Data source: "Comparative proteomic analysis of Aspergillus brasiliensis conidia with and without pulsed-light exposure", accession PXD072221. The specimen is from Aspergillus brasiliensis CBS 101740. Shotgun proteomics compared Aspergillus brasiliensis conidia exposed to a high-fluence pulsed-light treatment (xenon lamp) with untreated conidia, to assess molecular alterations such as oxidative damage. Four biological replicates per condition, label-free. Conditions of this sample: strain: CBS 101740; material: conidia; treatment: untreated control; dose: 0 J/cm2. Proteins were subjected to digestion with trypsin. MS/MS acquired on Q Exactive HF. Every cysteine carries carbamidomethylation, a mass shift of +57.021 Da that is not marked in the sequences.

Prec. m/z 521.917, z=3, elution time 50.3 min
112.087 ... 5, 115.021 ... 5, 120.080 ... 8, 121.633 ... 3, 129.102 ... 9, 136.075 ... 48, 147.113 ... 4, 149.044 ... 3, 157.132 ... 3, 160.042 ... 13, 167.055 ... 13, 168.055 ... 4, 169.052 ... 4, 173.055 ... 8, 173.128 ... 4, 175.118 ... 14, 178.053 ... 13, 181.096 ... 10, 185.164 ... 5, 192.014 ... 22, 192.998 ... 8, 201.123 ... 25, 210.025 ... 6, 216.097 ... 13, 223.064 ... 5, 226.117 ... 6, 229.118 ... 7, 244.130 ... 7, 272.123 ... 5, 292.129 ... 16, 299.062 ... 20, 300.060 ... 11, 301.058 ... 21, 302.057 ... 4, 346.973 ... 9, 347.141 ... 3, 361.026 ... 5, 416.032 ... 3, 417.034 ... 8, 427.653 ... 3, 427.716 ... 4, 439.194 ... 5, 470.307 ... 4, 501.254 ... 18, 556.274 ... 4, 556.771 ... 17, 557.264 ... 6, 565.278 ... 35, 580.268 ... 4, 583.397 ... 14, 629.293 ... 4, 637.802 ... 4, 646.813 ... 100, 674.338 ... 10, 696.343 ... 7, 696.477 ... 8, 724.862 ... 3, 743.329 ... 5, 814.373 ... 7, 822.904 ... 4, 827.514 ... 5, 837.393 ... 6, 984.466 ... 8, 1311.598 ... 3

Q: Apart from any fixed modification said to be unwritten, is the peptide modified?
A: The answer is no.

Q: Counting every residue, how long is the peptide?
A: Length: 12 residues.

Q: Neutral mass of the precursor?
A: 1562.729 Da, calculated as (m/z − 1.00728) × 3.

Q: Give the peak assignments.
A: y1+ +R = 175.118, y6++ = 427.716, y7++ +F = 501.254, y8++ +Q = 565.278, y9++ +Y = 646.813, y10++ +V = 696.343, y11++ +G = 724.862, b2+ +DG = 173.055, b3+ +V = 272.123, y5-NH3+ = 674.338, y6-NH3+ = 837.393, y7-NH3+ = 984.466, y8-H2O++ = 556.274, y8-NH3++ = 556.771, y9-H2O++ = 637.802, a3+ = 244.130, internal-SL-CO = 173.128, internal-SL = 201.123, internal-YQ = 292.129, internal-YQF = 439.194, Imm-R-NH3 = 112.087, Imm-F = 120.080, Imm-Y = 136.075

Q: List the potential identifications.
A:
1. DGVYQFYSLCRR: 99%

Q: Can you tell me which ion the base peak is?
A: mz=646.813; ion=y9++; description=the last 9 residues (YQFYSLCRR), charge 2+

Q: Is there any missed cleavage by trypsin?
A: Yes, 1; the enzyme did not cut after R11.